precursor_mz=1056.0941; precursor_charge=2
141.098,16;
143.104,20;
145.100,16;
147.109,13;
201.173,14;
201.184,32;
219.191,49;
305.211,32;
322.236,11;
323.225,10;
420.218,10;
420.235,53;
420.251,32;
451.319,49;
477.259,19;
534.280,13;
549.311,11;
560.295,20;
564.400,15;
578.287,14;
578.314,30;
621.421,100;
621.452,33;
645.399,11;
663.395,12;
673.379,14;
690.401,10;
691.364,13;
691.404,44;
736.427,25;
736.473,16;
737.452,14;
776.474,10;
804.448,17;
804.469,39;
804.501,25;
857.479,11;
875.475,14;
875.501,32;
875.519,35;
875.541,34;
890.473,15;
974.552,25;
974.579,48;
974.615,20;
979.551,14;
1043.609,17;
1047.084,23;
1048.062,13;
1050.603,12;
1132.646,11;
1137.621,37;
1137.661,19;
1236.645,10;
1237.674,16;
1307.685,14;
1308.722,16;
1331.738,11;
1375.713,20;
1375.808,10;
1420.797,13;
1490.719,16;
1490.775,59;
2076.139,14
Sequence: (itraq8)-DGTLLAVSANEN(deam)GIK(itraq8) - 0.99
Modifications: an iTRAQ 8-plex tag on the N-terminus, deamidation on N12 and an iTRAQ 8-plex tag on K15; Molecular formula: C77[13C]14H155N23[15N]2O31; Mass error: +0.2 ppm; Matched intensity: 51%
Fragment ions:
* 451.319 = y1 +K(itraq8)
* 564.400 = y2 +I
* 621.421 = y3 +G
* 979.551 = y6 +NEN(deam)
* 1137.621 = y8 +SA
* 1307.685 = y10 +AV
* 1420.797 = y11 +L
* 420.235 = b1 +(itraq8)-D
* 477.259 = b2 +G
* 578.314 = b3 +T
* 691.404 = b4 +L
* 804.469 = b5 +L
* 875.519 = b6 +A
* 974.579 = b7 +V
* 1132.646 = b9 +SA
* 1375.713 = b11 +NE
* 1490.775 = b12 +N(deam)
* 560.295 = b3-H2O
* 673.379 = b4-H2O
* 1043.609 = b8-H2O
* 663.395 = a4
* 776.474 = a5
* 1047.084 = precursor-H2O++
* 305.211 = cleaved tag

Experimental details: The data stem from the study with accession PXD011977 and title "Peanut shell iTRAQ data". Sample species: Arachis hypogaea. Recorded for this sample: run type: fraction series; material: shell; extract: high-pH reversed-phase peptide fraction; itraq channels: mixed treatment conditions. Digested with trypsin. Instrument of acquisition: TripleTOF 5600.